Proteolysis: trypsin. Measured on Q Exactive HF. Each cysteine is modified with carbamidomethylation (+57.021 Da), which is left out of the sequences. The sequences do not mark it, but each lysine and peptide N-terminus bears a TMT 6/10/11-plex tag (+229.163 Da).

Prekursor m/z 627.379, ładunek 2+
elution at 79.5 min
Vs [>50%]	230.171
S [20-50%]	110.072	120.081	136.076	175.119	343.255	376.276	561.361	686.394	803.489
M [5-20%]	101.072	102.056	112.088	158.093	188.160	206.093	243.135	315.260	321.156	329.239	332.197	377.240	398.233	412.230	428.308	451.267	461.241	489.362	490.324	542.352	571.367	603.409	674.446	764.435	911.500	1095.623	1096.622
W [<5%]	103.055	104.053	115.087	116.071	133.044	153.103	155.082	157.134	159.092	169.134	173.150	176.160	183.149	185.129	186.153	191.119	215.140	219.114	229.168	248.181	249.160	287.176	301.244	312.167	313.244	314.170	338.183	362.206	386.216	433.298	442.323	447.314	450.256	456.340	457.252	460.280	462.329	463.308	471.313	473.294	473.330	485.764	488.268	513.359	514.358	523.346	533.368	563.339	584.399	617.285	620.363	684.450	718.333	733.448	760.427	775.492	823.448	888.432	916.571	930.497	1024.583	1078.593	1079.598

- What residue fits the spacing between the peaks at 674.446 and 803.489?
  Observed 129.043, residue mass 129.043, matched to glutamate (E).

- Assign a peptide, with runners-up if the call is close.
  LFAIEIYR
Estimated confidence: very strong

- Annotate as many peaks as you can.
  [(175.119, "y1"), (338.183, "y2"), (451.267, "y3"), (764.435, "y6"), (911.500, "y7"), (343.255, "b1"), (490.324, "b2"), (561.361, "b3"), (674.446, "b4"), (803.489, "b5"), (916.571, "b6"), (158.093, "y1-17"), (321.156, "y2-17"), (315.260, "a1"), (462.329, "a2"), (533.368, "a3"), (775.492, "a5"), (314.170, "int AIE"), (332.197, "int FAI"), (461.241, "int FAIE"), (102.056, "immonium E"), (112.088, "immonium R-17"), (120.081, "immonium F"), (136.076, "immonium Y"), (230.171, "intact tag")]

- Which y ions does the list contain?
  y1, y2, y3, y6 and y7.

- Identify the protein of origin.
  Cytoskeleton-associated protein 5 (Ckap5, A2AGT5), residues 186 to 193.